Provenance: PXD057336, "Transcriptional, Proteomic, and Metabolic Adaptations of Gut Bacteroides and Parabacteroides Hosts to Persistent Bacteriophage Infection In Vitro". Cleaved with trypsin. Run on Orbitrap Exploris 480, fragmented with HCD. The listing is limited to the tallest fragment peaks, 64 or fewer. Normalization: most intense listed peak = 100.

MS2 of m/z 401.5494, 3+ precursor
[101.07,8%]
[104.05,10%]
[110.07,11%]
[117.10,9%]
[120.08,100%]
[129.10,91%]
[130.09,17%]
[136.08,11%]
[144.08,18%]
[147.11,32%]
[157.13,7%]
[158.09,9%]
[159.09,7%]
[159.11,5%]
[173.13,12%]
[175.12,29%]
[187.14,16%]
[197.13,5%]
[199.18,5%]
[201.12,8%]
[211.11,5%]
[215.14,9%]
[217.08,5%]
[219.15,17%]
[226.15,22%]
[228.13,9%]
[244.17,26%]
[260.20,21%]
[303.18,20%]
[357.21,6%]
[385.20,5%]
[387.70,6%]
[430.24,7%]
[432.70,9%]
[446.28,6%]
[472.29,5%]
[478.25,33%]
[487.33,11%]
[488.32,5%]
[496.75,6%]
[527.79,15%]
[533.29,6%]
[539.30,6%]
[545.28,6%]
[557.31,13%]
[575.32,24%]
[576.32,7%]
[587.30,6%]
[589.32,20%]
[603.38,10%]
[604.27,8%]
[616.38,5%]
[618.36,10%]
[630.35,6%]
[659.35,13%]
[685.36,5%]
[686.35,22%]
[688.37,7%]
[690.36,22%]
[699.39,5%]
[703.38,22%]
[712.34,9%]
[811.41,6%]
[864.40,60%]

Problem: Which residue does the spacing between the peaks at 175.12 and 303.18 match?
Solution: Gap: 128.06 | Match: glutamine (Q) | Residue mass: 128.06

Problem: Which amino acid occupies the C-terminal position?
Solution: Arginine, R.

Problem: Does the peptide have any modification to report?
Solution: Nope.

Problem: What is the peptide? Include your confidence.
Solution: IPKPYWDQR (firm)

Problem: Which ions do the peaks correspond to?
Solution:
m/z 101.07: Q immonium
m/z 136.08: Y immonium
m/z 158.09: y1-NH3+
m/z 159.09: W immonium
m/z 175.12: y1+
m/z 303.18: y2+
m/z 432.70: y6++
m/z 496.75: y7++
m/z 545.28: y8++
m/z 864.40: y6+

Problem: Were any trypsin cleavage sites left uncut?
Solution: Zero missed sites.

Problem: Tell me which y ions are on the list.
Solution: y1, y2, y6, y7 and y8.

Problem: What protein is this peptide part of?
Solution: Beta-galactosidase (bga_1, A0A6N2VLV2, Bacteroides intestinalis), residues 376 to 384; number of other genes with the same peptide: 6.

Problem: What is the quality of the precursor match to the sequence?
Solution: Referenced to the computed m/z of 401.5487, the error is +1.6 ppm.